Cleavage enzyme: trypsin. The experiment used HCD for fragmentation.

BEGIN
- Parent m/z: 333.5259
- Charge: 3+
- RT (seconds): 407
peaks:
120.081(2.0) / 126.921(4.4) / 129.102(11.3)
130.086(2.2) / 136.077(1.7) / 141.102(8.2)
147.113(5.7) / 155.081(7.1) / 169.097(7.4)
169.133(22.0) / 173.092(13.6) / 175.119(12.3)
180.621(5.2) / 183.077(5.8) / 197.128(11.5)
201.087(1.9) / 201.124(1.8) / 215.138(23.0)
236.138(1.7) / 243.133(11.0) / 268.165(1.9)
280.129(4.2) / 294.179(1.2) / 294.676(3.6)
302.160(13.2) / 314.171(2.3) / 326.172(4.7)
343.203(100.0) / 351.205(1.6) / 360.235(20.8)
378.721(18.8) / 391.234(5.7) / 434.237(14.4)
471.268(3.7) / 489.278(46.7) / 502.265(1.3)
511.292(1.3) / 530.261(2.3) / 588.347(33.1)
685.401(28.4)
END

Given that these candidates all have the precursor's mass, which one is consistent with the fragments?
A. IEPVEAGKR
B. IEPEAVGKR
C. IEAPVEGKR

Answer: C

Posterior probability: 99%
Fragment ions: 175.12 y1; 360.24 y3; 180.62 y3^2+; 489.28 y4; 588.35 y5; 294.68 y5^2+; 685.40 y6; 343.20 y6^2+; 378.72 y7^2+; 243.13 b2; 314.17 b3; 471.27 y4-H2O; 236.14 y4-H2O^2+; 434.24 y8-H2O^2+; 215.14 a2; 141.10 int AP-CO; 169.10 int AP; 169.13 int PV-CO; 173.09 int EA-CO; 183.08 int EA-H2O; 197.13 int PV; 201.09 int EA; 268.17 int APV; 326.17 int PVE